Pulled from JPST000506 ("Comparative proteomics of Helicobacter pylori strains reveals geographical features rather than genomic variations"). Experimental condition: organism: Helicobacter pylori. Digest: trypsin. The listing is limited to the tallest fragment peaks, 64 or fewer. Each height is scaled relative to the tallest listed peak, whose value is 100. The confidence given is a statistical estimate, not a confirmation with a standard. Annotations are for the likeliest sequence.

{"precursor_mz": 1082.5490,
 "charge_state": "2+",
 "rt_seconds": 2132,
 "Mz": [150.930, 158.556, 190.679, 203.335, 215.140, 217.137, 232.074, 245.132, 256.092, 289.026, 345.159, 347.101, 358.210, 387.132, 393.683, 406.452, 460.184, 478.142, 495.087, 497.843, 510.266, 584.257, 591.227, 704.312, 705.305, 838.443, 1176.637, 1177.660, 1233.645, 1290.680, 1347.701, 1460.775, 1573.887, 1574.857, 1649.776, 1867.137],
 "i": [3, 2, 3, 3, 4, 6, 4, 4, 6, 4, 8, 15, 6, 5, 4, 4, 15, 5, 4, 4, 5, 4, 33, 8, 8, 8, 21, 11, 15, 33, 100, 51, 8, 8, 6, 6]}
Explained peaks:
y4	510.266
y8	838.443
y12	1176.637
y14	1290.680
y15	1347.701
y16	1460.775
b2	245.132
b5	591.227
b6	704.312
a2	217.137
internal C(+57.02)A	232.074
internal C(+57.02)AI	345.159
internal DC(+57.02)A	347.101
internal IDC(+57.02)A	460.184
Best match: MIDC(+57.02)AIIGGGPAGLSAGLYATR
Match probability: 0.90
Next best: none in contention
PTMs: carbamidomethylation on C4
Molecular formula: C93H154N26O29S2
Bonds covered: 8 of 21
Protein match: Thioredoxin reductase (trxB, P56431)
Residues the ladder does not order: M1-I2, D3-A5, P11-L14, S15-L18, Y19-R22